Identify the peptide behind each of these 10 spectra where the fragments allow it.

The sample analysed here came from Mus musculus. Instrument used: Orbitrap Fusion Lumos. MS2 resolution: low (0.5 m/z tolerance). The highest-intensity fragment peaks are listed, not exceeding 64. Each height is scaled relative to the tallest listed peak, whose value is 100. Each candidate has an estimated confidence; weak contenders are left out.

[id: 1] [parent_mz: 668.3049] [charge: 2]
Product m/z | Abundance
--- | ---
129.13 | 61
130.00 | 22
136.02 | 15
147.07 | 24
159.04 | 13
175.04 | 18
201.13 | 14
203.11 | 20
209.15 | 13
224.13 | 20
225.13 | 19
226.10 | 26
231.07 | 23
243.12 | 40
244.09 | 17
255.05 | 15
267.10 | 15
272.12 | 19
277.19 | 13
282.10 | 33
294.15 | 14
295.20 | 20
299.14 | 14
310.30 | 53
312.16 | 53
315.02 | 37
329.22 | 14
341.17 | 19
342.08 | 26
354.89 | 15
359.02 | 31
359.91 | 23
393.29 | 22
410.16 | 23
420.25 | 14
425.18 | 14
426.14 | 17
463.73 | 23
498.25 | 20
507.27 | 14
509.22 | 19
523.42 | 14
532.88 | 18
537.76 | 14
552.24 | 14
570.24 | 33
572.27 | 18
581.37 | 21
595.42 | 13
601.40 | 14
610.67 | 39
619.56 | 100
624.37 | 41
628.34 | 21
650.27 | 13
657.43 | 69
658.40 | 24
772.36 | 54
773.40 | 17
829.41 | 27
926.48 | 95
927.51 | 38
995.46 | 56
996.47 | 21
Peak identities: no ion series assigned
Possible sequences: no reliable match

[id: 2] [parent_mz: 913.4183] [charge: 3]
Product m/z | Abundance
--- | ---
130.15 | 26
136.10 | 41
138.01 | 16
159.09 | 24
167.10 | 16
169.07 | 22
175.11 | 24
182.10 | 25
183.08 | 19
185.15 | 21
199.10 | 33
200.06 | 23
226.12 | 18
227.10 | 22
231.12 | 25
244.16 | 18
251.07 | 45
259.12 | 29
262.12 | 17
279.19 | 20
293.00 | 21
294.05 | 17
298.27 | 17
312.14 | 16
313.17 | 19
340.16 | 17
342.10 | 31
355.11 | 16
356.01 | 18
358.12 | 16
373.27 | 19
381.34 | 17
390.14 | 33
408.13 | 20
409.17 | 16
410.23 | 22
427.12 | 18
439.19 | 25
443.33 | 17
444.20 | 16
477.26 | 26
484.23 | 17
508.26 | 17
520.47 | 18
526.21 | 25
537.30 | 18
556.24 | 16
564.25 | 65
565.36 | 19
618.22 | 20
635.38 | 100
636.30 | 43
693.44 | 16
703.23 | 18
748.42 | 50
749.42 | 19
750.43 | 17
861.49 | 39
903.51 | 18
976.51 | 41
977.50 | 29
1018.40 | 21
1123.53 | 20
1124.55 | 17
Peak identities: no ion series assigned
Possible sequences: none found

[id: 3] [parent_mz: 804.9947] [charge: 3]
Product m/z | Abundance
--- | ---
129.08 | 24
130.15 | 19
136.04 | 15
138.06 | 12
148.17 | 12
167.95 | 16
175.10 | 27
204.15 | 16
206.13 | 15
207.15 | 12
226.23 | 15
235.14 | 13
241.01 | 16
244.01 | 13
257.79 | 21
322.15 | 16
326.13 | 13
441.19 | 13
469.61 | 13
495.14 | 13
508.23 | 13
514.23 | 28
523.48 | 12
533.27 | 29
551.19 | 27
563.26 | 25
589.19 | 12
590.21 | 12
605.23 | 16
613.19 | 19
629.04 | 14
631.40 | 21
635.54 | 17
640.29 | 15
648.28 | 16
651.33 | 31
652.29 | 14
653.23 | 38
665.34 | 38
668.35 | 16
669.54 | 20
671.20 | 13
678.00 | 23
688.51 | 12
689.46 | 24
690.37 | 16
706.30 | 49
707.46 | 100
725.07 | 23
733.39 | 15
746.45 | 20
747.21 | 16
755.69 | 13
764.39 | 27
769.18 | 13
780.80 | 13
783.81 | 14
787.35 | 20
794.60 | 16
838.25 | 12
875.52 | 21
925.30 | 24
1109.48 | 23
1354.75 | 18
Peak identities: no ion series assigned
Possible sequences: no peptide assigned

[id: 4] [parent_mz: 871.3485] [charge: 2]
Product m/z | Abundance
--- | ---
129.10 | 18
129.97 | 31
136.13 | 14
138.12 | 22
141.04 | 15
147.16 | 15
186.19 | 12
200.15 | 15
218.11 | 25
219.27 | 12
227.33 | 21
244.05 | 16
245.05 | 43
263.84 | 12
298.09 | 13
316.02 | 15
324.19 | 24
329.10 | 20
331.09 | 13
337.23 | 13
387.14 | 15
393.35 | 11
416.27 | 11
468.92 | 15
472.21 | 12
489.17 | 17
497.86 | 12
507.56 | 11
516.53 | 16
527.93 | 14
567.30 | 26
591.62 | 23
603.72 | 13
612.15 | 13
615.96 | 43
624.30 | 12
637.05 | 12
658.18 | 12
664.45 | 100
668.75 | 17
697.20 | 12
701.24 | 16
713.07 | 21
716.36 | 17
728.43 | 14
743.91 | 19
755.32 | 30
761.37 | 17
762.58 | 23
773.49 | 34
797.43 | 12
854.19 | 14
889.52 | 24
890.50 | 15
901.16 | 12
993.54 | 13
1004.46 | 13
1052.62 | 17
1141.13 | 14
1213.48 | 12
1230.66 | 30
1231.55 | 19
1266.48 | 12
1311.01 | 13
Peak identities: no ion series assigned
Possible sequences: no peptide assigned

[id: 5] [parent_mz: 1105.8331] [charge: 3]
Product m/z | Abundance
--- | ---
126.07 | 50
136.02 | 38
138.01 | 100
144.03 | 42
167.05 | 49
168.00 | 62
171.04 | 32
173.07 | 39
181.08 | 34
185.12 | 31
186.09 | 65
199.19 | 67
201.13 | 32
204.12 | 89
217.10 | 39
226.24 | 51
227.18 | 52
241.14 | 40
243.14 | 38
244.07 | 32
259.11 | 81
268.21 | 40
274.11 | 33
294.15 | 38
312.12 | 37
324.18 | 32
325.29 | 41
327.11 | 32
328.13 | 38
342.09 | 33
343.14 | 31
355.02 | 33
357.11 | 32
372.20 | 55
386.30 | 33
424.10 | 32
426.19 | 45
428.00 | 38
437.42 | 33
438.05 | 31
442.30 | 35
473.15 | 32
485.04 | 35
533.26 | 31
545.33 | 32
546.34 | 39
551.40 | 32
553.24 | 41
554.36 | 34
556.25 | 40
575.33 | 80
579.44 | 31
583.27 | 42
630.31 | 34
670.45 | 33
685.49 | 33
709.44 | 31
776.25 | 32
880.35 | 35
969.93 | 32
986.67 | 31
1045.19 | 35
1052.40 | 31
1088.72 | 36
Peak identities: no ion series assigned
Possible sequences: unassigned

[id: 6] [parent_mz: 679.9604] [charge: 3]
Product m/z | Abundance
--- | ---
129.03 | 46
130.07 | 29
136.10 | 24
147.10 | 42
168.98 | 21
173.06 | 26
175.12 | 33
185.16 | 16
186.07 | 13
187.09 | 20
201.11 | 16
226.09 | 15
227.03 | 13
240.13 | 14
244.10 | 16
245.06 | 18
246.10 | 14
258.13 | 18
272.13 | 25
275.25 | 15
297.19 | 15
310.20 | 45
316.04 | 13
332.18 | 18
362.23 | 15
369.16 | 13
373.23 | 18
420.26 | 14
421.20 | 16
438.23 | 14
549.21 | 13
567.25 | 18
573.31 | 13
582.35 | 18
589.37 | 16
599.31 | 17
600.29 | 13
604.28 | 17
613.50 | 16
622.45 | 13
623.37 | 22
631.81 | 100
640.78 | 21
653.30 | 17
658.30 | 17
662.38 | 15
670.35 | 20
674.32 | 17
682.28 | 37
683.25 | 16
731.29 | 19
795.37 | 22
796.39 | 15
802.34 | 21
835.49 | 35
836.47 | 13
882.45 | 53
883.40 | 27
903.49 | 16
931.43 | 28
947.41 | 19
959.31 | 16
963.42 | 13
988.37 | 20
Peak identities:
m/z 147.10: y1
m/z 310.20: y2
m/z 438.23: y3
m/z 567.25: y4
m/z 682.28: y5
m/z 795.37: y6
m/z 882.45: y7
m/z 622.45: b13^2
m/z 129.03: y1-H2O
m/z 420.26: y3-H2O
m/z 421.20: y3-NH3
m/z 963.42: y8-H2O
m/z 599.31: b7-H3PO4
m/z 573.31: b13-H3PO4^2
m/z 332.18: a4
m/z 549.21: y4-H2O or y9^2
m/z 136.10: Imm-Y
m/z 683.25: y5 13C
m/z 883.40: y7 13C
Possible sequences: {"TGSNIS(ph)GASSDVSLDEQYK": "doubtful", "TGSNISGASS(ph)DVSLDEQYK": "doubtful", "TGSNISGAS(ph)SDVSLDEQYK": "doubtful", "T(ph)GSNISGASSDVSLDEQYK": "doubtful"}

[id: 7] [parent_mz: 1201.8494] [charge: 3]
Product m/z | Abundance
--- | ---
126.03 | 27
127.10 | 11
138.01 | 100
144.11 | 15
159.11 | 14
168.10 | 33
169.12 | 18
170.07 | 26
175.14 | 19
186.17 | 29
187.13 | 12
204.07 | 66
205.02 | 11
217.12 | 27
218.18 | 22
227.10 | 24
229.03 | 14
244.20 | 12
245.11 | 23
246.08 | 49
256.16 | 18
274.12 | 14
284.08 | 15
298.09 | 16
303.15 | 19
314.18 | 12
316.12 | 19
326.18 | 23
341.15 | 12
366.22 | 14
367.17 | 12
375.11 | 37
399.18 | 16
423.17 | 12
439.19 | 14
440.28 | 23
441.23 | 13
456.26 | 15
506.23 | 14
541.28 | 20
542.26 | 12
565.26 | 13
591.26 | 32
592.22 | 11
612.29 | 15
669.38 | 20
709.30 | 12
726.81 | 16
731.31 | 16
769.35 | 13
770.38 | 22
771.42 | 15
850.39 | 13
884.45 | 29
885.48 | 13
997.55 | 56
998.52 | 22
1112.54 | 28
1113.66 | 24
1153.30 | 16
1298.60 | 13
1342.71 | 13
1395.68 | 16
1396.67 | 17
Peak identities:
m/z 175.14: y1
m/z 303.15: y2
m/z 440.28: y3
m/z 541.28: y4
m/z 612.29: y5
m/z 669.38: y6
m/z 770.38: y7
m/z 884.45: y8
m/z 997.55: y9
m/z 1112.54: y10
m/z 1298.60: y11
m/z 1395.68: y12
m/z 726.81: y13^2
m/z 1342.71: y24^2
m/z 246.08: b2
m/z 375.11: b3
m/z 506.23: b4
m/z 229.03: b2-NH3
m/z 565.26: a5
m/z 159.11: Imm-W
m/z 885.48: y8 13C
m/z 1113.66: y10 13C
Possible sequences: {"NMEMSETPESHGT(ph)PEAPFVGPWDLNTGATHQR": "tentative", "NMEMSET(ph)PESHGTPEAPFVGPWDLNTGATHQR": "doubtful", "NMEMSETPES(ph)HGTPEAPFVGPWDLNTGATHQR": "doubtful", "NMEMS(ph)ETPESHGTPEAPFVGPWDLNTGATHQR": "doubtful"}

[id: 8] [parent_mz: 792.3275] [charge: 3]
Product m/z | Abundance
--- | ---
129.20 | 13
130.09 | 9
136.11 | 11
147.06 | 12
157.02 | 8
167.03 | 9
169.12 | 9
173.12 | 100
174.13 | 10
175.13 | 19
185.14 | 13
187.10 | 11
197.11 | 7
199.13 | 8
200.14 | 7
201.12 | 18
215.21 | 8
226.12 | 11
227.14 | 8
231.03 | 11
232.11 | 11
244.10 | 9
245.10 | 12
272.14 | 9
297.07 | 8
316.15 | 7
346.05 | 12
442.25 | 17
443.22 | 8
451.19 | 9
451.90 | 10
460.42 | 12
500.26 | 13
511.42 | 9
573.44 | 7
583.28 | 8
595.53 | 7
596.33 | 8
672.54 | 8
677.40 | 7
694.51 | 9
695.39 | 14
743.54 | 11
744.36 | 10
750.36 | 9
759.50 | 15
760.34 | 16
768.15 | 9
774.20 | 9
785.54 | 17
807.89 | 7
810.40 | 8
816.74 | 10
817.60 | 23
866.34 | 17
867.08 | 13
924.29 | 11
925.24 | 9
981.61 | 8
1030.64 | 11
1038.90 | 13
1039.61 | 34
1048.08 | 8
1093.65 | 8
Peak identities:
m/z 175.13: y1
m/z 442.25: y4
m/z 500.26: y8^2
m/z 1030.64: y17^2
m/z 201.12: b2
m/z 316.15: b3
m/z 760.34: b7
m/z 157.02: y1-H2O
m/z 215.21: y2-NH3
m/z 511.42: y5-H3PO4
m/z 573.44: y10-H3PO4^2
m/z 1038.90: y18-H3PO4^2
m/z 173.12: a2
m/z 866.34: y14^2 or y15-H3PO4^2
m/z 136.11: Imm-Y
Possible sequences: {"SIDDDVDENEEDAYRS(ph)PLGR": "confident"}

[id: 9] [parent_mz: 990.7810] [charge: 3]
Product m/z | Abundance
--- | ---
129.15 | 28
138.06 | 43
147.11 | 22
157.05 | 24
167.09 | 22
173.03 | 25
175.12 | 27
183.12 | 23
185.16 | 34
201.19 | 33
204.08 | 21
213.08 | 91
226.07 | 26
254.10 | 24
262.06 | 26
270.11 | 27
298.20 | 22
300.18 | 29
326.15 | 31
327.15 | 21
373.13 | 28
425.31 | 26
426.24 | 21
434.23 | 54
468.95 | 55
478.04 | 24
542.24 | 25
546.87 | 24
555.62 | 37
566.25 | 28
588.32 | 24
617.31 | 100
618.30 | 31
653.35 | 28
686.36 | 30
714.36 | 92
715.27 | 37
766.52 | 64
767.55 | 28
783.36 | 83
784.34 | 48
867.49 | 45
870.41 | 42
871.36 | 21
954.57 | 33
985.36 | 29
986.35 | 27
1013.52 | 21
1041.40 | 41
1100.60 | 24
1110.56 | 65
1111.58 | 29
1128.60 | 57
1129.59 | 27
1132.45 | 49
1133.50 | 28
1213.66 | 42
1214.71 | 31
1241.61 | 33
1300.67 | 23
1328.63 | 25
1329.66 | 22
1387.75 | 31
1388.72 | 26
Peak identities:
m/z 147.11: y1
m/z 262.06: y2
m/z 617.31: y5
m/z 784.34: y6
m/z 542.24: y9^2
m/z 254.10: b2
m/z 566.25: b5
m/z 653.35: b6
m/z 766.52: b7
m/z 867.49: b8
m/z 434.23: b8^2
m/z 954.57: b9
m/z 478.04: b9^2
m/z 1128.60: b11
m/z 1328.63: b13
m/z 373.13: y3-H2O
m/z 686.36: y6-H3PO4
m/z 783.36: y7-H3PO4
m/z 870.41: y8-H3PO4
m/z 1132.45: y10-H3PO4
m/z 1013.52: a10
m/z 1100.60: a11
m/z 129.15: a1 or y1-H2O
m/z 1110.56: b11-H2O or y21-H3PO4^2
m/z 1241.61: b12 or b24-H3PO4^2
m/z 618.30: y5 13C
m/z 767.55: b7 13C
m/z 871.36: y8-H3PO4 13C
m/z 1129.59: b11 13C
m/z 1133.50: y10-H3PO4 13C
m/z 1329.66: b13 13C
Possible sequences: {"RPPSQSLTSSSLSSPDIFDSPS(ph)PEEDK": "fairly confident", "RPPSQSLTSSSLSSPDIFDS(ph)PSPEEDK": "doubtful"}

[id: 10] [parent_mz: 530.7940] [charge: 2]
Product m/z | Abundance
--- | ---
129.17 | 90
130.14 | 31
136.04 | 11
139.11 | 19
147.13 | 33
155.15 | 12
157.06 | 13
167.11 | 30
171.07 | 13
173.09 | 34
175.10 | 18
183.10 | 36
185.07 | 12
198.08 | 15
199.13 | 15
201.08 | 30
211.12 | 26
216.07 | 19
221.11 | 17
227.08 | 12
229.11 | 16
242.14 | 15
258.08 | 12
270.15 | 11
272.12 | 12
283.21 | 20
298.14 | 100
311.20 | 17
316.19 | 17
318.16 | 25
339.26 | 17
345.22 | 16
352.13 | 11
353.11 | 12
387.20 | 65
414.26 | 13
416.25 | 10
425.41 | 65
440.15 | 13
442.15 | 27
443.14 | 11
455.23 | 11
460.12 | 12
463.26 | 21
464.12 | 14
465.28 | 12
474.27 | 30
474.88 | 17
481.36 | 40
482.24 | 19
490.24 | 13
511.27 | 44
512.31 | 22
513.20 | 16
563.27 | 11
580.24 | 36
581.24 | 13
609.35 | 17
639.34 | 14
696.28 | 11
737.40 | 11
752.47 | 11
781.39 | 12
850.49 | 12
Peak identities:
m/z 147.13: y1
m/z 345.22: y3
m/z 609.35: y5
m/z 737.40: y6
m/z 850.49: y7
m/z 474.27: y8^2
m/z 211.12: b2
m/z 129.17: y1-H2O
m/z 414.26: y4-H3PO4
m/z 511.27: y5-H3PO4
m/z 639.34: y6-H3PO4
m/z 752.47: y7-H3PO4
m/z 425.41: y8-H3PO4^2
m/z 183.10: a2
m/z 481.36: precursor-H3PO4^2
Possible sequences: {"IPLKPS(ph)PTK": "fairly confident"}